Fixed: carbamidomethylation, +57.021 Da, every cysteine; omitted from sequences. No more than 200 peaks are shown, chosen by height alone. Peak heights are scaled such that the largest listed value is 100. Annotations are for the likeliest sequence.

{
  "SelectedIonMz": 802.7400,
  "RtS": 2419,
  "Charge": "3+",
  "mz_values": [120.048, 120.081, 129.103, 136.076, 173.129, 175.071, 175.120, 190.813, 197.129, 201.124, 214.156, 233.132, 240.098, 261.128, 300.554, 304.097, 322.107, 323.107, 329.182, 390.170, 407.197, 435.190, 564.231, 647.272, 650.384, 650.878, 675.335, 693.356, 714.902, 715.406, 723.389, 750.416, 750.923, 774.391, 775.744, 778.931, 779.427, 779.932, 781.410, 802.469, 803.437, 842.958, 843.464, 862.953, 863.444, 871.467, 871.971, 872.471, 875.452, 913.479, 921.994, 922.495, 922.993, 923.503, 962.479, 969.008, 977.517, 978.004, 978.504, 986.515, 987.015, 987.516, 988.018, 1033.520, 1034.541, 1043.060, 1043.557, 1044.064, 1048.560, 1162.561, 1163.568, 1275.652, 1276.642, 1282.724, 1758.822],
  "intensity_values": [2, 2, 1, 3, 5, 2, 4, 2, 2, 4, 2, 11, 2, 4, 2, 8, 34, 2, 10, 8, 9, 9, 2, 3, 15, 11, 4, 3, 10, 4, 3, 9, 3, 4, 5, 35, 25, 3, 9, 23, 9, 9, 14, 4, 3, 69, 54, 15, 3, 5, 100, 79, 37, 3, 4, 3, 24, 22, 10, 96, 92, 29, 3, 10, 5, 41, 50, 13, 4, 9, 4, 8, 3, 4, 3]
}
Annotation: 175.12: y1, 650.38: y12²⁺, 714.90: y13²⁺, 750.42: y14²⁺, 778.93: y15²⁺, 842.96: y16²⁺, 871.47: y17²⁺, 921.99: y18²⁺, 986.52: y19²⁺, 1043.06: y20²⁺, 175.07: b2, 322.11: b3, 435.19: b4, 564.23: b5, 1282.72: y12-NH3, 862.95: y17-NH3²⁺, 913.48: y18-NH3²⁺, 977.52: y19-H2O²⁺, 978.00: y19-NH3²⁺, 1034.54: y20-NH3²⁺, 304.10: b3-H2O, 647.27: b6-H2O, 407.20: a4, 781.41: precursor-CH4SO³⁺, 173.13: internal-LS-CO, 201.12: internal-LS, 233.13: internal-M(+15.99)I-CO, 261.13: internal-M(+15.99)I, 390.17: internal-M(+15.99)IE, 323.11: b3+i, 715.41: y13²⁺+i, 750.92: y14²⁺+i, 779.43: y15²⁺+i, 779.93: y15²⁺+2i, 843.46: y16²⁺+i, 871.97: y17²⁺+i, 872.47: y17²⁺+2i, 922.50: y18²⁺+i, 922.99: y18²⁺+2i, 978.50: y19-NH3²⁺+i, 987.02: y19²⁺+i, 987.52: y19²⁺+2i, 988.02: y19²⁺+3i, 1043.56: y20²⁺+i, 1044.06: y20²⁺+2i
Putative IDs:
1. SSM(+15.99)IETGQGAEGGLSLRVQNSLR 0.99
PTMs: oxidation on M3
Precursor error: +0.5 ppm
Share of listed intensity explained: 87%
Cleavages seen: 11 of 22
Protein match: Regulator of G-protein signaling 3 (RGS3, P49796)
Location: 916-938
Observed mass: 2405.198 Da

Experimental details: The sample was sourced from Homo sapiens. Enzyme: trypsin. The experiment used HCD for fragmentation.